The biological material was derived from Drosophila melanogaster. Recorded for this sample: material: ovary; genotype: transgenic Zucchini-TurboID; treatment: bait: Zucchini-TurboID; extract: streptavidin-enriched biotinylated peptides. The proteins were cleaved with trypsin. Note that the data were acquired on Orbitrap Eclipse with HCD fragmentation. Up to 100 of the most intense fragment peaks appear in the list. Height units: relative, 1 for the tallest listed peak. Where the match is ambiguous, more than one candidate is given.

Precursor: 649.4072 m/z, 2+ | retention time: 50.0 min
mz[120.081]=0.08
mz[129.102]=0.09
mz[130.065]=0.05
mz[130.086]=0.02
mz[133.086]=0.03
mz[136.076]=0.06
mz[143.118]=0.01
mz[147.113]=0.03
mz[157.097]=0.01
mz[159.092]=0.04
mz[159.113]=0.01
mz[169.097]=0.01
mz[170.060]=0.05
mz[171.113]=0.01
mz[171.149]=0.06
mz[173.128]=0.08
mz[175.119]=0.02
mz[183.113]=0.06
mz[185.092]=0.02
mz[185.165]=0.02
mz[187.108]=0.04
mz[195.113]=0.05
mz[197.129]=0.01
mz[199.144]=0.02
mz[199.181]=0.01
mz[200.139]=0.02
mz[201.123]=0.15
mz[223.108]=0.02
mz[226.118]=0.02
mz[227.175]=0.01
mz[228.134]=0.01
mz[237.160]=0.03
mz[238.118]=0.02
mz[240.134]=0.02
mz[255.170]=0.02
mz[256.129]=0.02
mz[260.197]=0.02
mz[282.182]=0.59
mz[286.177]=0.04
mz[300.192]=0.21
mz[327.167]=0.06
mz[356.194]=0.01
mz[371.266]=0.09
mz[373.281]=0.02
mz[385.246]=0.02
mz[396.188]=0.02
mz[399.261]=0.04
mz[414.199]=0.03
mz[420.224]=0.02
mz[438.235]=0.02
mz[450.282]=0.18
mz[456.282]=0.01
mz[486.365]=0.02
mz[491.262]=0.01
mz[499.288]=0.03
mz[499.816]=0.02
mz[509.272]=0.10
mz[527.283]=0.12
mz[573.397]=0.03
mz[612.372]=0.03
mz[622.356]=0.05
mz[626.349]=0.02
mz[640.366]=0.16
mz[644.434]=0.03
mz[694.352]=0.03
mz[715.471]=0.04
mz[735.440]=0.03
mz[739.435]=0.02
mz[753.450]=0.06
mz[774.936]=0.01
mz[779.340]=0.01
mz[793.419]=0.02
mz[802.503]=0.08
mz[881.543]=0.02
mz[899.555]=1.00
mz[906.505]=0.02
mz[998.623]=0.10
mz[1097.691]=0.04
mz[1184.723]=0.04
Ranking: {"ISVVPSAASLIIK": "99%"}
Chemical formula: C60H108N14O17 | Precursor mass error: -1.4 ppm | Intensity explained: 74% | Bond coverage: 12 of 12 | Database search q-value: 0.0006 | Protein match: Large ribosomal subunit protein uL11 (RpL12, Q4V5X9) | Organism: Drosophila melanogaster
Ions assigned: y9 = 899.555, b3-H2O = 282.182, b3 = 300.192, y9++ = 450.282, b2 = 201.123, internal PSAASL = 527.283, y10 = 998.623, a4 = 371.266, y1-H2O = 129.102, a2 = 173.128, y8 = 802.503, b2-H2O = 183.113, internal VV-CO = 171.149, internal PSAA = 327.167, internal SVV = 286.177, y11 = 1097.691, y7 = 715.471, internal SV = 187.108, b4 = 399.261, y12 = 1184.723, y1 = 147.113, y6 = 644.434, y5 = 573.397, internal PSAAS = 414.199, y2 = 260.197, y9-H2O = 881.543, y3 = 373.281, y4 = 486.365, internal PSA = 256.129, y10++ = 499.816, y1-NH3 = 130.086, internal PS = 185.092, internal ASLI = 385.246, internal PSA-H2O = 238.118, internal VV = 199.144, internal LI = 227.175, internal SV-CO = 159.113, internal VP = 197.129, internal LI-CO = 199.181, internal PS-CO = 157.097, internal SV-H2O = 169.097